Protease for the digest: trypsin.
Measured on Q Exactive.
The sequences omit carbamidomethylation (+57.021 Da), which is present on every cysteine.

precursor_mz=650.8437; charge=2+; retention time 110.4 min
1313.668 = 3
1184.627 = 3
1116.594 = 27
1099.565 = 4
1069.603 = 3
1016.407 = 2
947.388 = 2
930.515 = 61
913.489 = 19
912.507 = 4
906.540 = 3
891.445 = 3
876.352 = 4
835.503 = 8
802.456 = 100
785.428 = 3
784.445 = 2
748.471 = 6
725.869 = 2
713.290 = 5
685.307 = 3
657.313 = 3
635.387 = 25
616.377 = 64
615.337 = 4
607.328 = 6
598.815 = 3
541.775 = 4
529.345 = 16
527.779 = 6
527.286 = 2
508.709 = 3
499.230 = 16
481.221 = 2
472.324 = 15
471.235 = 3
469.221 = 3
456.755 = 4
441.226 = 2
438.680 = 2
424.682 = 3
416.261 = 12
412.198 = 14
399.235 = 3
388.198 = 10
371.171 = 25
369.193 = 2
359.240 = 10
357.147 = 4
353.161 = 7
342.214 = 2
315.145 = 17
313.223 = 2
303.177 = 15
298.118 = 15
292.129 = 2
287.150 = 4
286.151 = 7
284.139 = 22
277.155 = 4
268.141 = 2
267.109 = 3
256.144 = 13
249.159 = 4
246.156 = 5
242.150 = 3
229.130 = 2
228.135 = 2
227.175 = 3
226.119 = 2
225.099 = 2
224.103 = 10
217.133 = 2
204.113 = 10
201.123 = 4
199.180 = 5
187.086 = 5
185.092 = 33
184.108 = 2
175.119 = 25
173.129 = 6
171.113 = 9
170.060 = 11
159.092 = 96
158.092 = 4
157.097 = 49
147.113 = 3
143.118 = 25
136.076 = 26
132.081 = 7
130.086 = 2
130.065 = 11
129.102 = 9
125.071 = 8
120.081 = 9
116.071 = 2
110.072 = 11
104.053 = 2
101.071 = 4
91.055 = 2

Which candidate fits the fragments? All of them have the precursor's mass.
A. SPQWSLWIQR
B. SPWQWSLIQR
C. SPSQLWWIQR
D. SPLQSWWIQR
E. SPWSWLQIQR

B, peptide SPWQWSLIQR. Matches (b and y ions) = 8 for A, 13 for B, 6 for C, 6 for D and 8 for E.

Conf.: 99%
Fragment ions: y6 = 802.456 | imm. W = 159.092 | y5 = 616.377 | y7 = 930.515 | a2 = 157.097 | b2 = 185.092 | y8 = 1116.594 | y1 = 175.119 | b3 = 371.171 | internal PW = 284.139 | y7-NH3 = 913.489 | internal WQ = 315.145 | b4 = 499.230 | y4 = 529.345 | y2 = 303.177 | internal PWQ = 412.198 | internal PW-CO = 256.144 | y3 = 416.261 | y2-NH3 = 286.151 | b3-H2O = 353.161 | y9++ = 607.328 | internal SL-CO = 173.129 | internal LI-CO = 199.180 | y7-H2O = 912.507 | imm. Q = 101.071 | y7-H2O++ = 456.755 | y1-NH3 = 158.092 | internal WQ-CO = 287.150 | internal SL = 201.123 | y8-NH3 = 1099.565 | b5 = 685.307 | a4 = 471.235 | y6-NH3 = 785.428 | a5 = 657.313 | y9-NH3++ = 598.815 | internal IQ = 242.150 | y3-NH3 = 399.235 | internal LI = 227.175 | b4-H2O = 481.221 | y6-H2O = 784.445